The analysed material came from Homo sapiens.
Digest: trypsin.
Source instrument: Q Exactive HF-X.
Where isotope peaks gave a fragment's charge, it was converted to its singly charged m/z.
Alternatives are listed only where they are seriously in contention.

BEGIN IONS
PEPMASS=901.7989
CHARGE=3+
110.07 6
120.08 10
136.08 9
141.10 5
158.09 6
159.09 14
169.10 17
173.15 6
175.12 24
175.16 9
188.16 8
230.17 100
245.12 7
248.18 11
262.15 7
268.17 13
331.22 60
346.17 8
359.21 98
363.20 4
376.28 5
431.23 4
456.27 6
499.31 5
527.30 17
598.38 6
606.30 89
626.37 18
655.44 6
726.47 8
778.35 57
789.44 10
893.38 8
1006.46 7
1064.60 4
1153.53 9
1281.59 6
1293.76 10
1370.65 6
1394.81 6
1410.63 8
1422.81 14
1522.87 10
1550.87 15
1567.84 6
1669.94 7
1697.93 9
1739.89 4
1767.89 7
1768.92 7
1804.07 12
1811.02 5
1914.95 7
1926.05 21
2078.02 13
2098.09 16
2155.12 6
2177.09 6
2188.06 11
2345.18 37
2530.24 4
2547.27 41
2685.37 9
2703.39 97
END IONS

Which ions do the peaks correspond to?
mz,ion
120.08,imm(F)
136.08,imm(Y)
141.10,PA-CO internal
158.09,y(1)-NH3
159.09,imm(W)
169.10,PA internal
175.12,y(1)
230.17,whole tag
245.12,y(2)-NH3
262.15,y(2)
268.17,PAV internal
331.22,a(1)
346.17,y(3)-NH3
359.21,b(1)
363.20,y(3)
431.23,PAVY internal
456.27,b(2)
499.31,a(3)
527.30,b(3)
598.38,a(4)
606.30,y(5)
626.37,b(4)
778.35,y(7)
789.44,b(5)
893.38,y(8)
1006.46,y(9)
1153.53,y(10)
1281.59,y(11)
1293.76,b(7)
1394.81,a(8)
1410.63,y(12)
1422.81,b(8)
1522.87,a(9)
1550.87,b(9)
1669.94,a(10)
1697.93,b(10)
1767.89,y(13)
1811.02,b(11)
1914.95,y(14)
1926.05,b(12)
2078.02,y(15)
2098.09,b(14)
2155.12,b(15)
2177.09,y(16)
2345.18,y(18)
2703.39,precursor

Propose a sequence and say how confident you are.
(tmt)-EPAVYFK(tmt)EQFLDGDGWTSR (very strong)

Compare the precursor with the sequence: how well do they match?
A theoretical m/z of 901.7988 puts the error at +0.1 ppm.